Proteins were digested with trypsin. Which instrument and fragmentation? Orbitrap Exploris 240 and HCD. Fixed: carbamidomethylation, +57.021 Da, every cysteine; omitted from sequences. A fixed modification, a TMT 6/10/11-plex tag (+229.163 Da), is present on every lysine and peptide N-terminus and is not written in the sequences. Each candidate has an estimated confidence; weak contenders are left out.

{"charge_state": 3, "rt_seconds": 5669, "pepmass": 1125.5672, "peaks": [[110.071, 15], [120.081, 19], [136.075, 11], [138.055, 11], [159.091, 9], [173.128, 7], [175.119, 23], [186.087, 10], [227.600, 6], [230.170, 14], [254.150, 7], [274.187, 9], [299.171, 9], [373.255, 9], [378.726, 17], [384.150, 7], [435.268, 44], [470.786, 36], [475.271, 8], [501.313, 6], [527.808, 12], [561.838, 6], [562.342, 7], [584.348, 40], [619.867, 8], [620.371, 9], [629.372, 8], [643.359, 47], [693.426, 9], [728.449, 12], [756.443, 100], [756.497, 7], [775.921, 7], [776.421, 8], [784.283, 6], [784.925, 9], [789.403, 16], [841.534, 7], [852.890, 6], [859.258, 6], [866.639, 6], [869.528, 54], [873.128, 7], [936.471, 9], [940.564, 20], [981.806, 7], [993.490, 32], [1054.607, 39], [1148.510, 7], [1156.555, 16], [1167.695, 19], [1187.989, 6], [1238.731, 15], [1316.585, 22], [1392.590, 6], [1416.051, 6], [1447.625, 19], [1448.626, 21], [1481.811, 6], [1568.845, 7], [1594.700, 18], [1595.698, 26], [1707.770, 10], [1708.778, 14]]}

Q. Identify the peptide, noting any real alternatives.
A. GTSPALIANIAENSVLFMCYGFCQQVVR [confident]

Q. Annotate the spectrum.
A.
m/z 175.119: y1
m/z 274.187: y2
m/z 373.255: y3
m/z 501.313: y4
m/z 629.372: y5
m/z 789.403: y6
m/z 936.471: y7
m/z 993.490: y8
m/z 1156.555: y9
m/z 1316.585: y10
m/z 1447.625: y11
m/z 1594.700: y12
m/z 1707.770: y13
m/z 475.271: b3
m/z 643.359: b5
m/z 756.443: b6
m/z 869.528: b7
m/z 940.564: b8
m/z 1054.607: b9
m/z 1167.695: b10
m/z 1238.731: b11
m/z 1481.811: b13
m/z 1568.845: b14
m/z 728.449: a6
m/z 841.534: a7
m/z 186.087: internal AN
m/z 299.171: internal IAN
m/z 120.081: F immonium
m/z 136.075: Y immonium
m/z 230.170: tag ion
m/z 1448.626: y11 13C
m/z 1595.698: y12 13C
m/z 1708.778: y13 13C

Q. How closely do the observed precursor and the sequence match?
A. The calculated m/z comes out at 1125.5681, for an error of -0.8 ppm.